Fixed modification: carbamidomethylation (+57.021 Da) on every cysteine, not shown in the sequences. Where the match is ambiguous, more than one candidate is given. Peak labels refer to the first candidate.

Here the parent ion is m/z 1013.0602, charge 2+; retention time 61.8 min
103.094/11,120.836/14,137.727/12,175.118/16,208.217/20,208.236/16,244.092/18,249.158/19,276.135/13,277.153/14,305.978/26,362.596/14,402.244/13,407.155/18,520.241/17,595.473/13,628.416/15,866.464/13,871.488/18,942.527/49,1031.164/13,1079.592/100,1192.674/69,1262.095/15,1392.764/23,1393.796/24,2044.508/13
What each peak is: {"175.118": "y1", "244.092": "int(QD)", "249.158": "a2", "277.153": "b2", "402.244": "y3", "407.155": "int(YQD)", "520.241": "b4", "628.416": "y5", "866.464": "y15-NH3 2+", "871.488": "y7", "942.527": "y8", "1079.592": "y9", "1192.674": "y10", "1392.764": "y12"}
Ranking:
1) LYQDLSLLHANELLLNR | very high
Modifications: none
Chemical formula: C91H149N25O27
Cleavages seen: 10 of 16
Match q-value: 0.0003
From protein: Amino acid transporter heavy chain SLC3A1 (SLC3A1, Q07837)
Protein positions: 551-567
Taxon: Homo sapiens
Observed mass: 2024.106 Da

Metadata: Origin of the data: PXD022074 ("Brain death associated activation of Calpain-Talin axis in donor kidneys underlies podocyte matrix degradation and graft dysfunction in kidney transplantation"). Sample organism: Homo sapiens. Sample conditions: run type: fraction series; material: kidney cortex biopsy, pooled; fraction: gel slice 09. Digestion protease: trypsin. Recorded on Q Exactive HF.